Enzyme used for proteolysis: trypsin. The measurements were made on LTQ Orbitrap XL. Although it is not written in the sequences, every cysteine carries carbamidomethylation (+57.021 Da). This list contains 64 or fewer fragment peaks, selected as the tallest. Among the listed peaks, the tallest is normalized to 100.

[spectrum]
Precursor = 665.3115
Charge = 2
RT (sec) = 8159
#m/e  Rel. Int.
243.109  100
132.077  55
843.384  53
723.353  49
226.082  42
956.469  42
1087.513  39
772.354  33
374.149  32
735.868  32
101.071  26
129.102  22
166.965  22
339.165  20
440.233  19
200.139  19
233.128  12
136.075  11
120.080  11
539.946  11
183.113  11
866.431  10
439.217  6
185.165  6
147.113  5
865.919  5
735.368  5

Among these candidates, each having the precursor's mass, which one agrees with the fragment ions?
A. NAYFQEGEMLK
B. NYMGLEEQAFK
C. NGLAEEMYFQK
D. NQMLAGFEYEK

Answer D: NQMLAGFEYEK.

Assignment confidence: 0.99
Ions assigned: Q immonium = 101.071; F immonium = 120.080; y1-H2O = 129.102; Y immonium = 136.075; y1 = 147.113; b2-NH3 = 226.082; b2 = 243.109; b3 = 374.149; y3 = 439.217; y6 = 772.354; y7 = 843.384; y8 = 956.469; y9 = 1087.513